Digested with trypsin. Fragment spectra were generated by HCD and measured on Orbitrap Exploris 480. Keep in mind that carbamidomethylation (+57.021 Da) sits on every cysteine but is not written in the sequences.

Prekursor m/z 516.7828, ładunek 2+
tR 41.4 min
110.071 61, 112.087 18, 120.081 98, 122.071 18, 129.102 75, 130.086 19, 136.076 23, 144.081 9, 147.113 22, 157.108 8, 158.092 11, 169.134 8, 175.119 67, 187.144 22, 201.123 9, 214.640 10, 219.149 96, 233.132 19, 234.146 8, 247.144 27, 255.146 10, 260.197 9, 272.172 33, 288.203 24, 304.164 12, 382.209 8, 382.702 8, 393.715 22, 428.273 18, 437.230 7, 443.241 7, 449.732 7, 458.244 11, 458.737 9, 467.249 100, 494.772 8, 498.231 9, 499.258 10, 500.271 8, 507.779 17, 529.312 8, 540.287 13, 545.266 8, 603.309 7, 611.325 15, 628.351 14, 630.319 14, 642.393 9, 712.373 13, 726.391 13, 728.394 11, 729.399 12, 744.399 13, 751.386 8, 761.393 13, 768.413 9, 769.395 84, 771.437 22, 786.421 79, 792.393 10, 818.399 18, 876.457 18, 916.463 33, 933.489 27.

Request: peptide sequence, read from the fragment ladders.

The precursor m/z of 516.7828 at charge 2+ translates to a neutral mass of 1031.551 Da.

y series, read from the C-terminus, starting from water plus a proton (19.018):
y1 175.119: +156.101 = R
y2 272.172: +97.053 = P
y3 428.273: +156.101 = R
y5 628.351: +200.078 = a gap that fits A + E (order open)
y6 729.399: +101.048 = T
y7 786.421: +57.022 = G
y8 933.489: +147.068 = F
From the end of the y ladder to the whole peptide (MH+): 99.07 = V

b ladder, read from the N-terminal end, beginning with a proton (1.007):
b2 247.144: +246.137 = a gap that fits F + V (order open)
b3 304.164: +57.020 = G
b 761.393: +457.229 = a gap (residues unknown)
From the final b ion to the whole peptide (MH+ minus water): 253.15 = a gap that fits P + R (order open)

Partial sequence: VFGT<200.078>RPR.

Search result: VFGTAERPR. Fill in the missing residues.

200.078 Da is AE, whose residues add up to 200.080.
The peptide's calculated mass is 1031.551 Da.

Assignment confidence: high, 99%
Identified fragments: y1 +R = 175.119, y2 +P = 272.172, y3 +R = 428.273, y5 +AE = 628.351, y6 +T = 729.399, y7 +G = 786.421, y7^2 = 393.715, y8 +F = 933.489, y8^2 = 467.249, b2 +VF = 247.144, b3 +G = 304.164, b7 = 761.393, y1-18 = 157.108, y1-17 = 158.092, y2-17 = 255.146, y4-17 = 540.287, y5-17 = 611.325, y6-17 = 712.373, y7-18 = 768.413, y7-17 = 769.395, y8-17 = 916.463, y8-17^2 = 458.737, b5-18 = 458.244, a2 = 219.149, p-18^2 = 507.779, immonium R-17 = 112.087, immonium F = 120.081